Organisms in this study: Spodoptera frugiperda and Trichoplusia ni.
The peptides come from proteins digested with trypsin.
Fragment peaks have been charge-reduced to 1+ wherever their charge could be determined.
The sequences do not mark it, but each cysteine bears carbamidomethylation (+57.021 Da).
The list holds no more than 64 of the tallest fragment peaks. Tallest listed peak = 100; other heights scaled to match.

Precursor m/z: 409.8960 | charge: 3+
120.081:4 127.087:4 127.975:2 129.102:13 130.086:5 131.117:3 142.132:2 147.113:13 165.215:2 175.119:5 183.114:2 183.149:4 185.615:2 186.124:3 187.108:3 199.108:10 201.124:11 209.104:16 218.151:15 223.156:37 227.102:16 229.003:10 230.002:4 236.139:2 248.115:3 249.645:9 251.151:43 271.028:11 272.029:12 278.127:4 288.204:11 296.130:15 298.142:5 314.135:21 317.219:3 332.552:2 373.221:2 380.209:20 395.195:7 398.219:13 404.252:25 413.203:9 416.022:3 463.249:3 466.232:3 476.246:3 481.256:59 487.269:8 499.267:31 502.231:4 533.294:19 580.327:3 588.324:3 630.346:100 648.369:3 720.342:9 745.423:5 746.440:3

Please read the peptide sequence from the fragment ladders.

The precursor is at m/z 409.8960, its charge is 3+, and its neutral mass is 1226.666 Da.

Here is the y series, read from the C-terminus and starting from water plus a proton (19.018):
y1 147.113: +128.095 = K
y2 218.151: +71.038 = A
y3 317.219: +99.068 = V
y4 404.252: +87.033 = S
y5 533.294: +129.042 = E
y6 630.346: +97.052 = P
From the end of the y ladder to the whole peptide (MH+): 597.33 = a stretch that the mass alone does not identify

b ladder from the N-terminus, baseline proton = 1.007:
b2 251.151: +250.144 = a gap that could be H + L/I
b3 398.219: +147.068 = F
b4 499.267: +101.048 = T

b 499.267 plus y 630.346 differs from the neutral mass plus two protons by 99.07 = V

Putting the steps together: (250.144 Da)FTVPESVAK. This is not a full sequence.

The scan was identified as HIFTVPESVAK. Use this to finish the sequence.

HI weighs 250.143, for the gap of 250.144.
Its calculated mass is 1226.666 Da, and the precursor gives 1226.666.

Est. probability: 99%
Assignments:
  120.081 Imm-F
  129.102 y1-H2O
  130.086 y1-NH3
  147.113 y1
  187.108 int(SV)
  199.108 int(PE-CO)
  201.124 y2-NH3
  218.151 y2
  223.156 a2
  227.102 int(PE)
  251.151 b2
  314.135 int(PES)
  317.219 y3
  380.209 b3-H2O
  398.219 b3
  404.252 y4
  413.203 int(VPES)
  481.256 b4-H2O
  499.267 b4
  533.294 y5
  580.327 b5-H2O
  630.346 y6